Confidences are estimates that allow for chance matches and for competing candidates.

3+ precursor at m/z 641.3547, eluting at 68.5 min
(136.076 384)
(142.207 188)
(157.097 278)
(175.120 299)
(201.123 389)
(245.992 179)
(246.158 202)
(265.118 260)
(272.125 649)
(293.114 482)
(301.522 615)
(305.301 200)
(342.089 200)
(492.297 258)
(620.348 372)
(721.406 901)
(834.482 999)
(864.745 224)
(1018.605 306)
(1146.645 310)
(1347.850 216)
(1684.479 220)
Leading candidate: GVDIYEVQAILTQFVAR (secure)
Modified residues: none | Precursor mass error: +5.9 ppm | Matched intensity: 70% | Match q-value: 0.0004 | Source protein: PH domain-containing protein (OGH68_10465, A0ABY6I4H1) | Protein's organism: Streptomyces peucetius | Neutral mass: 1921.042 Da | Residues whose order the peaks leave open: G1-V2, I4-V7, A9-I10, F14-V15
Annotation:
834.482: y7
721.406: y6
272.125: b3
293.114: internal YE
136.076: imm(Y)
620.348: y5
1146.645: y10
1018.605: y9
175.120: y1
157.097: b2
265.118: internal YE-CO
492.297: y4
246.158: y2

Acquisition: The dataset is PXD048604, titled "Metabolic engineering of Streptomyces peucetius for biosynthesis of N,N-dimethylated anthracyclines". Sampled organism(s): Streptomyces peucetius subsp. caesius. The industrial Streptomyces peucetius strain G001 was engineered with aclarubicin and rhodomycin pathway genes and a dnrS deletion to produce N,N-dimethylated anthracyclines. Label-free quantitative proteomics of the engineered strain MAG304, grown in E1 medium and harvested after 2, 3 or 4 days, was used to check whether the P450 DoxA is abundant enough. enzyme=trypsin. How were the spectra acquired? On Q Exactive HF, using HCD.